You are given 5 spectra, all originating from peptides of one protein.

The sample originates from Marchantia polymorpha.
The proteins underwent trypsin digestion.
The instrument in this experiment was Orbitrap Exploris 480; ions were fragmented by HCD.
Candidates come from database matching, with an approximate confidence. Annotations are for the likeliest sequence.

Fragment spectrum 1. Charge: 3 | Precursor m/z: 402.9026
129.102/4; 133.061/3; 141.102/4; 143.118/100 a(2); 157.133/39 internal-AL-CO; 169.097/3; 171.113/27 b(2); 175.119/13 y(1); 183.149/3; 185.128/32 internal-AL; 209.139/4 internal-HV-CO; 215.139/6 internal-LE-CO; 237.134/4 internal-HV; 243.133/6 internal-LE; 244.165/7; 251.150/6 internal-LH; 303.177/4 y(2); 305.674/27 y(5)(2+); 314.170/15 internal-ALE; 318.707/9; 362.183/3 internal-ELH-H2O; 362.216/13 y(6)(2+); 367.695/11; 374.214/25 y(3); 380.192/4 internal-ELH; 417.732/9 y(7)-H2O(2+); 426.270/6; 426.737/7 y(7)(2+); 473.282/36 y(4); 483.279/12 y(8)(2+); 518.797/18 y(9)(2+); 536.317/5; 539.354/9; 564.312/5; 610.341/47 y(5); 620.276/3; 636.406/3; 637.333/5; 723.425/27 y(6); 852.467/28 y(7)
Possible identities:
- AVALELHVAQR: 99%

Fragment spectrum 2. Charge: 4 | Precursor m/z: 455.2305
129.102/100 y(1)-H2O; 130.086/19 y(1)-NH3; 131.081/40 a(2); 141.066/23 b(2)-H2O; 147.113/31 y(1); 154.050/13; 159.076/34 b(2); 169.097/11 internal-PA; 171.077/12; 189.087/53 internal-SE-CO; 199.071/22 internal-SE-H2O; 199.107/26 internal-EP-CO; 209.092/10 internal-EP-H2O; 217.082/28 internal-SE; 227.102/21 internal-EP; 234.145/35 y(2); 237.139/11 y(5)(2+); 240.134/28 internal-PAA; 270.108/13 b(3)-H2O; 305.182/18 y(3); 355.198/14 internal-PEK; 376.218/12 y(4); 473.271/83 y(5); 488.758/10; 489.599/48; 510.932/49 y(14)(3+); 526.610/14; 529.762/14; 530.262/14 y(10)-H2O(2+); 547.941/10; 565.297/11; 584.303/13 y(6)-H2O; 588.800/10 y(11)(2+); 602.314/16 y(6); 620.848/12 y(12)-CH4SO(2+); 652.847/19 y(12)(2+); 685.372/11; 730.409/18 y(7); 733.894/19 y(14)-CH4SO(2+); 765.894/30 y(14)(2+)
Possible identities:
- ASEPEKVEAM(+15.99)KEPAASK: 99%

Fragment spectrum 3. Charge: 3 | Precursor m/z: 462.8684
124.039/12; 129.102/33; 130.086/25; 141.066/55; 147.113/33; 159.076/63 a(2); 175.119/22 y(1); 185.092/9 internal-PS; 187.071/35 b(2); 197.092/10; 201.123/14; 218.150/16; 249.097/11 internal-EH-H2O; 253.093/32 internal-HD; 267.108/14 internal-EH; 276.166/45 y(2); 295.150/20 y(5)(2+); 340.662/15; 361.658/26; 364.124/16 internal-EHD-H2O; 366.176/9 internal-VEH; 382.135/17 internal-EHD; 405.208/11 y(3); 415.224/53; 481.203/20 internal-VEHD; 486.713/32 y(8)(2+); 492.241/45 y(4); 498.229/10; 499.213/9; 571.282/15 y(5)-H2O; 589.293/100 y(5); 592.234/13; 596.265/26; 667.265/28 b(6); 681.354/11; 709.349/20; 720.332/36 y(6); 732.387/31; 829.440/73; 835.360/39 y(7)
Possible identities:
- GEVEHDMPSETR: 99%

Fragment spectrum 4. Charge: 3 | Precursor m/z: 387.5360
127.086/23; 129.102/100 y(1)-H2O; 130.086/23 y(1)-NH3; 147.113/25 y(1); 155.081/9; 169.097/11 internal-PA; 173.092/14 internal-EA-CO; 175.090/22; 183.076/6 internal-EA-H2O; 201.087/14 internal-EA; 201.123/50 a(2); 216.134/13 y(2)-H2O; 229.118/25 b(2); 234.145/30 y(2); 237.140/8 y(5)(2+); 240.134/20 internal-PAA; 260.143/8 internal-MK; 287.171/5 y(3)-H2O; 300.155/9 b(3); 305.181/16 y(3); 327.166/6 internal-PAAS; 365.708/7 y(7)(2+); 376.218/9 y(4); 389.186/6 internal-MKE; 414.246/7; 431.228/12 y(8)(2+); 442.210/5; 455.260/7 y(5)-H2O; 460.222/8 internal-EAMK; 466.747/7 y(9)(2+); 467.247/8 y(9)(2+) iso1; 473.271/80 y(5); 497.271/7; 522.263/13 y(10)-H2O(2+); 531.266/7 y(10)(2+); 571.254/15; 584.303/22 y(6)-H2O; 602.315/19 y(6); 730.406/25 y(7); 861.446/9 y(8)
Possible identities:
- VEAMKEPAASK: 99%

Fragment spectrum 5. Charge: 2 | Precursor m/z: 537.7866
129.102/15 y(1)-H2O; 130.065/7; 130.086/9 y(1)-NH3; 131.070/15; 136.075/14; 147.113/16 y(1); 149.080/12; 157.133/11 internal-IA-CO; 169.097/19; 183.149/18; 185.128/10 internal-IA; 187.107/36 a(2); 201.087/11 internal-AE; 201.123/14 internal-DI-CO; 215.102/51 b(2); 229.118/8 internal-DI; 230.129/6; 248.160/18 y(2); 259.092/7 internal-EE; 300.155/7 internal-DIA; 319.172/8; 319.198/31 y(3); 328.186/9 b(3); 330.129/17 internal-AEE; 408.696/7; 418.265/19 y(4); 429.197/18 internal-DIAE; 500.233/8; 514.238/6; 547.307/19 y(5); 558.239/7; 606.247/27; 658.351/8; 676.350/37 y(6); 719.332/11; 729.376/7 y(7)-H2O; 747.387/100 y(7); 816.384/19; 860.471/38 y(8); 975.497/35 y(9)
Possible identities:
- VDIAEEVATK: 99%

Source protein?
RCK N-terminal domain-containing protein (MARPO_0055s0072, A0A2R6WVD4).

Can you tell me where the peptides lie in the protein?
AVALELHVAQR (477-487), GEVEHDMPSETR (539-550), VDIAEEVATK (559-568), ASEPEKVEAMKEPAASK (583-599), VEAMKEPAASK (589-599).

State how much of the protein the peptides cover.
Residue count: 50 covered of 1321 total (4%).